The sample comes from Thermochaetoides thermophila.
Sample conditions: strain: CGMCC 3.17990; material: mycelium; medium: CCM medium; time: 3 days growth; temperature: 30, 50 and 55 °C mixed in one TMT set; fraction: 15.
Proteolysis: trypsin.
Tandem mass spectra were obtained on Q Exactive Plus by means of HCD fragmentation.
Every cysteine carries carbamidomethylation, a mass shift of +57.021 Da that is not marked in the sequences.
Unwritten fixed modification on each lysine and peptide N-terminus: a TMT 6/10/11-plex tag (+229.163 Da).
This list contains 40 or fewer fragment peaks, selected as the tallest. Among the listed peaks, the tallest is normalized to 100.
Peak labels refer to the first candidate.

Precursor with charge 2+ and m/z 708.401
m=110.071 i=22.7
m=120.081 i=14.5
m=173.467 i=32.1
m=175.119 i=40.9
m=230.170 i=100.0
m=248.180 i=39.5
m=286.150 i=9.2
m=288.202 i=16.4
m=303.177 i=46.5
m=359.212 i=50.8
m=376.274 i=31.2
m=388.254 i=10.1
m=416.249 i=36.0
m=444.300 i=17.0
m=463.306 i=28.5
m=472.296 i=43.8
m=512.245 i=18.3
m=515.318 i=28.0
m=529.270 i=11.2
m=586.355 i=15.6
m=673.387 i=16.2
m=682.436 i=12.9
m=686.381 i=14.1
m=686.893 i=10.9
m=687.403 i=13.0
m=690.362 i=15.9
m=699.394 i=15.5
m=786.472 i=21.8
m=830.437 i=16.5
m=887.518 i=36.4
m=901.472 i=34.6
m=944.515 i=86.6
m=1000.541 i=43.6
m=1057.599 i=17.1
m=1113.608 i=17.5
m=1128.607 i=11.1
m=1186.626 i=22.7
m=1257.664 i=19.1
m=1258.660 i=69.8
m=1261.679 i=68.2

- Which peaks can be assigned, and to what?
  175.119 y1 +R | 303.177 y2 +Q | 529.270 y4 +PE | 830.437 y7 +SLT | 901.472 y8 +A | 1000.541 y9 +V | 416.249 b1 +W | 515.318 b2 +V | 586.355 b3 +A | 673.387 b4 +S | 786.472 b5 +L | 887.518 b6 +T | 1113.608 b8 +PE | 286.150 y2-17 | 512.245 y4-17 | 388.254 a1 | 699.394 precursor-18(2+) | 230.170 cleaved tag

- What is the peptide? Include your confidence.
  #1 WVASLTPEQR | 90%

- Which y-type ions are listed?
  y1, y2, y4, y7, y8 and y9.

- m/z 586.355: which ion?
  Assignment for m/z 586.355: b3, i.e. the first 3 residues (WVA), charge 1+.

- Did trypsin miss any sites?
  No site was missed.